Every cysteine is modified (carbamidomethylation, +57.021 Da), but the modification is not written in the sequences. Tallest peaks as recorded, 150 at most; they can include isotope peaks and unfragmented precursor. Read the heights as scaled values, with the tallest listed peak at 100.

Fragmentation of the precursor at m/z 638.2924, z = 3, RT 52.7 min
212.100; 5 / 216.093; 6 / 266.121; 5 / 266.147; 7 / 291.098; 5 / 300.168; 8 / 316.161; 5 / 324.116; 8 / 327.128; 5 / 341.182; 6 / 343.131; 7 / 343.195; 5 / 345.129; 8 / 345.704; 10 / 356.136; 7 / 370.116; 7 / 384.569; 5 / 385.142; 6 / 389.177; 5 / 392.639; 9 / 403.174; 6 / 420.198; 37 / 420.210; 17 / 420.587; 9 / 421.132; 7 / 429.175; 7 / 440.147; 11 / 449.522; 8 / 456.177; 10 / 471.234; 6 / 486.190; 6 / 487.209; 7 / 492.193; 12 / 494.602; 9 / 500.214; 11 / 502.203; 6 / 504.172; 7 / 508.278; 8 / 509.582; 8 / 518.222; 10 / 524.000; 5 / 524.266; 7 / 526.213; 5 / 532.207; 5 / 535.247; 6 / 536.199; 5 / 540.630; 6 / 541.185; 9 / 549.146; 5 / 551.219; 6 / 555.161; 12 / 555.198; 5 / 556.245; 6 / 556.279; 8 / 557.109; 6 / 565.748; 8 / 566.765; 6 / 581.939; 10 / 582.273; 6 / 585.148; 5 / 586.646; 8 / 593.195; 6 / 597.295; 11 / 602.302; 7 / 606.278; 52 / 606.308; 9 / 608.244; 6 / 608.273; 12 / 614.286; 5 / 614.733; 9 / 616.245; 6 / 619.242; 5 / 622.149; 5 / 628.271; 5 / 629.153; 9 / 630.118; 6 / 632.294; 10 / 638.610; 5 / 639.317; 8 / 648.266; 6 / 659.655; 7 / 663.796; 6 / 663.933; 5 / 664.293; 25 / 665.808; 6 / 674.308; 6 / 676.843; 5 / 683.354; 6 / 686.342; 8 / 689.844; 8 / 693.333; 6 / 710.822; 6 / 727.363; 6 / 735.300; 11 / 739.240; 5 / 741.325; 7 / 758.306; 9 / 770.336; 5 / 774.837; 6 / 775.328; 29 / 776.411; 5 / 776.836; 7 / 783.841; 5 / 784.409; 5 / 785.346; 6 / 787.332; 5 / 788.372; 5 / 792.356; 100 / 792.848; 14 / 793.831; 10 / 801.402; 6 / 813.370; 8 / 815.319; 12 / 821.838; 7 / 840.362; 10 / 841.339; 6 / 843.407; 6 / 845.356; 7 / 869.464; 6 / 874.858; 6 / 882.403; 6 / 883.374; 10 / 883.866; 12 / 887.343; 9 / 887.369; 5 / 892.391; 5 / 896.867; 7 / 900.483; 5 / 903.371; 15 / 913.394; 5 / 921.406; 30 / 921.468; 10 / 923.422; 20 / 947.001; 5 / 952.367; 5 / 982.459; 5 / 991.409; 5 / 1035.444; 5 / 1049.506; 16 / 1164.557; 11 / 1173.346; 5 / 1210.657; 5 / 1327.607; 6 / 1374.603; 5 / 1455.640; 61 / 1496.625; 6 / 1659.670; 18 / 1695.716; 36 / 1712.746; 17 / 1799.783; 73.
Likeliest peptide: ISQEEYNKEWWNMR 99%
Mass error: -1.1 ppm
Backbone bonds with an ion: 10 of 13
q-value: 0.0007
Precursor neutral mass: 1911.855 Da
Order not fixed by the main ion series: Y6-N7, N12-R14
Matched peaks:
y5 792.36
y13 1799.78
y10 1455.64
y4 606.28
y3 420.20
y12-17 1695.72
y6 921.41
y5-17 775.33
y12 1712.75
y7 1049.51
y11^2 792.85
p-18^3 632.29
int. WWN 487.21
y3-17 403.17
int. EYNK 535.25
y9^2 663.80
y11-18^2 783.84
int. EEYN 536.20

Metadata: The enzyme used for digestion was trypsin. The experiment used timsTOF Pro as its mass spectrometer.